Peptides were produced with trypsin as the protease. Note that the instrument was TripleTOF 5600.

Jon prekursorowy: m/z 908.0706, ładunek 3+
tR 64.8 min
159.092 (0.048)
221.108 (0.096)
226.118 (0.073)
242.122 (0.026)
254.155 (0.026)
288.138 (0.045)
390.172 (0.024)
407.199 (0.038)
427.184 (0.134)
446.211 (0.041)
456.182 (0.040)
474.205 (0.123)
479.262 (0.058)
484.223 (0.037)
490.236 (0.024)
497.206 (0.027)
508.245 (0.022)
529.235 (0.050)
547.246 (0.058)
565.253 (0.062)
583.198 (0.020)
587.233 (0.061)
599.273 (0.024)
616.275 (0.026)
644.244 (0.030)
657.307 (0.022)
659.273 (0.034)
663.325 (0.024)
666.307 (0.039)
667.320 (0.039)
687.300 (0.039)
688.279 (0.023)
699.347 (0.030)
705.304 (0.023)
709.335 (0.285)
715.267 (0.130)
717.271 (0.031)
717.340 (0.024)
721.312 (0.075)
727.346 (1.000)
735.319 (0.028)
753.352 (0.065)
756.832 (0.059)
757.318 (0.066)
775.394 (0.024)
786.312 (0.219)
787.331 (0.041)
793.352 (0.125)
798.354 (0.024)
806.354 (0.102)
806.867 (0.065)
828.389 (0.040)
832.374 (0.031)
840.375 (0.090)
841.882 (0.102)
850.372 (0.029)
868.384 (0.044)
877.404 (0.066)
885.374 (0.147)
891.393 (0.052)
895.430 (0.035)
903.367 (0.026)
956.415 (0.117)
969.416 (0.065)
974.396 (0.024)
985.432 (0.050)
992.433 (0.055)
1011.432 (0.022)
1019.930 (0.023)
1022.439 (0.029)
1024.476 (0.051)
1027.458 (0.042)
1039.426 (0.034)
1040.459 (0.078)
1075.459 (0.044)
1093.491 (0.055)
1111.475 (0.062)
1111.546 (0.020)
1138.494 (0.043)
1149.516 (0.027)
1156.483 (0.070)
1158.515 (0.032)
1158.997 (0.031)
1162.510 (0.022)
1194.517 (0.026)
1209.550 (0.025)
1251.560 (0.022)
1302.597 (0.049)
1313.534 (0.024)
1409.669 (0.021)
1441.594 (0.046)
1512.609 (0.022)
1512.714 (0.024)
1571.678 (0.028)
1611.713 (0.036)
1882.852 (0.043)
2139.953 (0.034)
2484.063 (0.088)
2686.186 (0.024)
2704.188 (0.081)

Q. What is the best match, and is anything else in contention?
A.
#1 M[Oxidation]TPQPGVPAEEC[Carbamidomethyl]GAAVAAESSTGTWTT	secure, 98%

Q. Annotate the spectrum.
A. immonium W (159.092); int(PQ) (226.118); y3 (407.199); int(PAEE) (427.184); b4 (474.205); int(PQPGV) (479.262); y4-H2O (490.236); y4 (508.245); y5-H2O (547.246); y5 (565.253); y6 (666.307); a7 (699.347); b7-H2O (709.335); b7 (727.346); y7-H2O (735.319); y7 (753.352); y8 (840.375); b9 (895.430); y9 (969.416); y10-H2O (1022.439); b10 (1024.476); y10 (1040.459); y11-H2O (1093.491); y11 (1111.475); b12 (1313.534); y15 (1409.669); b14 (1441.594); b16 (1611.713); b19 (1882.852); b22-H2O (2139.953); b25-H2O (2484.063)

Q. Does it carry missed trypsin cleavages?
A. No missed cleavages.